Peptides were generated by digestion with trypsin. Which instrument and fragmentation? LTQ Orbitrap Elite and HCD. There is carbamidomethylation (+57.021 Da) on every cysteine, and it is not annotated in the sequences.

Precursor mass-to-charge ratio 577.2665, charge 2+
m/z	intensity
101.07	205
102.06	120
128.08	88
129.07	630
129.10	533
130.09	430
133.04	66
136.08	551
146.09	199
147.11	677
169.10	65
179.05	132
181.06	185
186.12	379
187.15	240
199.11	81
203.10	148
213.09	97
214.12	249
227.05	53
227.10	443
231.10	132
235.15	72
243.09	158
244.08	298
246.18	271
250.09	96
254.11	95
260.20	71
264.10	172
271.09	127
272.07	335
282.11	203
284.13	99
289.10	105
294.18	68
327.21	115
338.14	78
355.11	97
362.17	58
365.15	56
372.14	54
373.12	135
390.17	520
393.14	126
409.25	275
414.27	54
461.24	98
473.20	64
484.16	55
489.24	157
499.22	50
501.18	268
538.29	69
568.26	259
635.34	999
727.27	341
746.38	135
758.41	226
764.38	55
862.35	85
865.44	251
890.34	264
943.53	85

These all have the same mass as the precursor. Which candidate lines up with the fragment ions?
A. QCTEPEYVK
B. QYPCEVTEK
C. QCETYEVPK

Answer: A
Count of matched b and y ions: 8 for A, 1 for B and 4 for C.

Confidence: confident, 99%
Ion assignments: 101.07 -> a1; 102.06 -> imm(E); 129.10 -> y1-H2O; 130.09 -> y1-NH3; 133.04 -> imm(C(cam)); 136.08 -> imm(Y); 147.11 -> y1; 199.11 -> EP-CO internal; 203.10 -> TE-CO internal; 213.09 -> TE-H2O internal; 227.10 -> EP internal; 231.10 -> TE internal; 246.18 -> y2; 271.09 -> b2-H2O; 272.07 -> b2-NH3; 289.10 -> b2; 372.14 -> b3-H2O; 373.12 -> b3-NH3; 390.17 -> PEY internal; 409.25 -> y3; 489.24 -> PEYV internal; 501.18 -> b4-H2O; 538.29 -> y4; 568.26 -> parent-H2O^2; 635.34 -> y5; 727.27 -> b6-H2O; 746.38 -> y6-H2O; 764.38 -> y6; 865.44 -> y7; 890.34 -> b7-H2O